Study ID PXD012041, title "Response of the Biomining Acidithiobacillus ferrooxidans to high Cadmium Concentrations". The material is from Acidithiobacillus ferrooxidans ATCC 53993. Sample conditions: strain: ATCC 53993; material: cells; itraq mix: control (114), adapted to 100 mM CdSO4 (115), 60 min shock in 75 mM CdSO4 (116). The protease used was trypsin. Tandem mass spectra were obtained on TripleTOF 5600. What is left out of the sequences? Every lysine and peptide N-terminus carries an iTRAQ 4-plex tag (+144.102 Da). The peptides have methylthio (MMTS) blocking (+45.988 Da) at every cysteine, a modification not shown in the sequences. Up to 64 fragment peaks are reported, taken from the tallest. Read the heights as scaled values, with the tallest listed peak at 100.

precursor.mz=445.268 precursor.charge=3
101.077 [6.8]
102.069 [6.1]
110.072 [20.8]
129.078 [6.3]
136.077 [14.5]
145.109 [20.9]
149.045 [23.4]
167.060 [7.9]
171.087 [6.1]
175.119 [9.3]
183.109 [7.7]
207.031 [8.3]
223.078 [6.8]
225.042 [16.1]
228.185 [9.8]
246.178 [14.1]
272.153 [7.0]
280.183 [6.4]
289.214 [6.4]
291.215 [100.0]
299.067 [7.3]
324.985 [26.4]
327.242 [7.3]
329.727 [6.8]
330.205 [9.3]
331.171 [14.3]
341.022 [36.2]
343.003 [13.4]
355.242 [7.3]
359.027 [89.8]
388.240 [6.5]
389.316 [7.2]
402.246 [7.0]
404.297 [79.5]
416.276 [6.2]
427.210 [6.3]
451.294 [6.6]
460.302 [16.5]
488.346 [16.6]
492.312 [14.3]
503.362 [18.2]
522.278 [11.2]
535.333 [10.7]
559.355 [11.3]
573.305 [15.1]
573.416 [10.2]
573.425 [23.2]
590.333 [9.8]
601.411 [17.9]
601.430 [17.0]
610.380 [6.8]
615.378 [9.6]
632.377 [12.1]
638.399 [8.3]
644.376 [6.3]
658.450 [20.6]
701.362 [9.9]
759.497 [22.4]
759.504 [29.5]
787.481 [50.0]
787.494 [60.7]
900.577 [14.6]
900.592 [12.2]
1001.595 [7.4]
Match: PIPSVHVLTAR (fairly high)
Matched intensity: 8%
Bonds covered: 4 of 10
Protein: Adenylyl-sulfate kinase (sat/cysC, B5B8N6)
Species: Acidithiobacillus ferrooxidans
Precursor neutral mass: 1332.782 Da
Order taken from the database: P1-I2, P3-V5, V7-A10
Fragment annotation:
110.072 imm H
145.109 whole tag
175.119 y1
280.183 y5++
355.242 b2
388.240 b6++
559.355 y5
638.399 b5